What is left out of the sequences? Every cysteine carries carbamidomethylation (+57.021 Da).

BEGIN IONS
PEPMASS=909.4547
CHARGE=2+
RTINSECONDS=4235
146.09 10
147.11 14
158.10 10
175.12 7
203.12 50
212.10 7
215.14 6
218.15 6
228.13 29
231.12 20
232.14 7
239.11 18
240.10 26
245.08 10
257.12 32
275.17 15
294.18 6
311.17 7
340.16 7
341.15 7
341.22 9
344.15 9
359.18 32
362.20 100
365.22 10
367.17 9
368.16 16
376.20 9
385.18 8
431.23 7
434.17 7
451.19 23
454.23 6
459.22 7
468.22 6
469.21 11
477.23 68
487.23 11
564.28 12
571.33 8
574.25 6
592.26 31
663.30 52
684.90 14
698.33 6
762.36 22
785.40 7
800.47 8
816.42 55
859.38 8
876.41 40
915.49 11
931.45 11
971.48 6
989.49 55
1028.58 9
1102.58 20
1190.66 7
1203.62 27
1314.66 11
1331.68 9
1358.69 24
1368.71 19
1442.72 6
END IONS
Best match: MVQQQTILNVADN[+0.9840]SGAK
Chance of being right: 0.99
Formula: C75H128N22O28S
Calculated monoisotopic mass: 1816.8989 Da
Organism: Fusobacterium nucleatum
Order not fixed by the main ion series: M1-V2
Fragment matches: 147.11 [y1], 203.12 [a2], 215.14 [internal TI], 218.15 [y2], 228.13 [internal VQ], 231.12 [b2], 257.12 [internal QQ], 275.17 [y3], 341.22 [internal ILN], 359.18 [b3], 362.20 [y4], 385.18 [internal QQQ], 459.22 [y5-H2O], 477.23 [y5], 487.23 [b4], 574.25 [y6-H2O], 592.26 [y6], 663.30 [y7], 698.33 [b6-H2O], 762.36 [y8], 785.40 [y15-H2O 2+], 859.38 [y9-NH3], 876.41 [y9], 971.48 [y10-H2O], 989.49 [y10], 1102.58 [y11], 1203.62 [y12], 1314.66 [y13-NH3], 1331.68 [y13], 1442.72 [y14-NH3]

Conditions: Derived from Fusobacterium nucleatum subsp. nucleatum ATCC 23726. Digested with trypsin. Mass spectrometer: Orbitrap Fusion. Fragmentation method: HCD.